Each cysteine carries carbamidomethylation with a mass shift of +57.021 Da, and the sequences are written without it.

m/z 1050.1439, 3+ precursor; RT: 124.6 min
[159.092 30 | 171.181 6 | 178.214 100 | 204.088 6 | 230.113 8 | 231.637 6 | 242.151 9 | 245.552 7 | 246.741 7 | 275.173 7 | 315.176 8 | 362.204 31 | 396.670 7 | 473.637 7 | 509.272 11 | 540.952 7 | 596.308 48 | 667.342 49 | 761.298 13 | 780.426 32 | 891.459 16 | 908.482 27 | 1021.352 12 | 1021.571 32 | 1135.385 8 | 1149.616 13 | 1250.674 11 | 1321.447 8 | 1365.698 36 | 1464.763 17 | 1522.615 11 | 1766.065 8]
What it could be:
1. SLWNGDTGECTDNAYVDTQLQIASFSQK (90%)
Modifications: only the fixed ones
Elemental formula: C134H202N36O50S
Monoisotopic mass: 3147.4091 Da
Mass error: +0.2 ppm
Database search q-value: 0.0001
Fragment annotation: 159.092 imm. W | 230.113 internal TQ | 242.151 internal QL | 275.173 y2 | 362.204 y3 | 509.272 y4 | 596.308 y5 | 667.342 y6 | 780.426 y7 | 891.459 y8-17 | 908.482 y8 | 1021.571 y9 | 1149.616 y10 | 1250.674 y11 | 1365.698 y12 | 1464.763 y13

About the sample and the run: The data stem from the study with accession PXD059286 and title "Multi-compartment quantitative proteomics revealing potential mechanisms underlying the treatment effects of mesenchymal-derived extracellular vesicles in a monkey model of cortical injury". Organism(s): Macaca mulatta. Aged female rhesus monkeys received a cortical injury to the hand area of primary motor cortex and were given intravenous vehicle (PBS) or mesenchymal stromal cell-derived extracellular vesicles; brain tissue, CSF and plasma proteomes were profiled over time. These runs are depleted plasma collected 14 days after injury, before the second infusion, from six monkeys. Recorded for this sample: material: depleted plasma; health: cortical injury of primary motor cortex; time: 14 days after injury (before second infusion). enzyme=trypsin. MS instrument: Orbitrap Fusion Lumos | fragmentation: HCD.